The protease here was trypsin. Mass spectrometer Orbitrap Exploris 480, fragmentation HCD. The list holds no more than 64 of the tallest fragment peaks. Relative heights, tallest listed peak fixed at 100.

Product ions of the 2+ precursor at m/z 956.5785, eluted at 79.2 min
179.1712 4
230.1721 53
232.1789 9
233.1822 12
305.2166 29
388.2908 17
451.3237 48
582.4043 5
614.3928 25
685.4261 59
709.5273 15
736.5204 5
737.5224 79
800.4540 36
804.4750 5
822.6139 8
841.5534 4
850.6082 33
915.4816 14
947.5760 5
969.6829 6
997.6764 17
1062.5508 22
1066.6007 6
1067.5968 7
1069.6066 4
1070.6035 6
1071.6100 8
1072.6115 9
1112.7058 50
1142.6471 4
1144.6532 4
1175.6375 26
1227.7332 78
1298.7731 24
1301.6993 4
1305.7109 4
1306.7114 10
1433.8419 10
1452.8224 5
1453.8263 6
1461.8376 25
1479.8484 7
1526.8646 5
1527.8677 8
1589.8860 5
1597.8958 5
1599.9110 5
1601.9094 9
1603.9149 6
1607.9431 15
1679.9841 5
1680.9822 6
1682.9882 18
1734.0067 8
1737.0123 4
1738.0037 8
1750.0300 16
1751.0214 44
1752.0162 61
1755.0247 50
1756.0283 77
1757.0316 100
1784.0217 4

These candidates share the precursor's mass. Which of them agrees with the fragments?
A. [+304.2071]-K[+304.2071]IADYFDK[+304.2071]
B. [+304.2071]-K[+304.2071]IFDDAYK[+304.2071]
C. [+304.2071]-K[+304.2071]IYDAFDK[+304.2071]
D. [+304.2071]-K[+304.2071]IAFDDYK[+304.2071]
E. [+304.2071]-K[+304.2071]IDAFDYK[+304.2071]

(B)
Per candidate, the matched b and y ions number 6 for A, 14 for B, 6 for C, 8 for D and 8 for E.

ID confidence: 99%
Identified fragments: b1 (737.52), b5 (1227.73), y3 (685.43), b4 (1112.71), y1 (451.32), y4 (800.45), b2 (850.61), cleaved tag (305.22), y7 (1175.64), b7 (1461.84), y2 (614.39), b6 (1298.77), y6 (1062.55), b3 (997.68), a1 (709.53), y5 (915.48), a7 (1433.84), a2 (822.61), a3 (969.68), p-H2O²⁺ (947.58)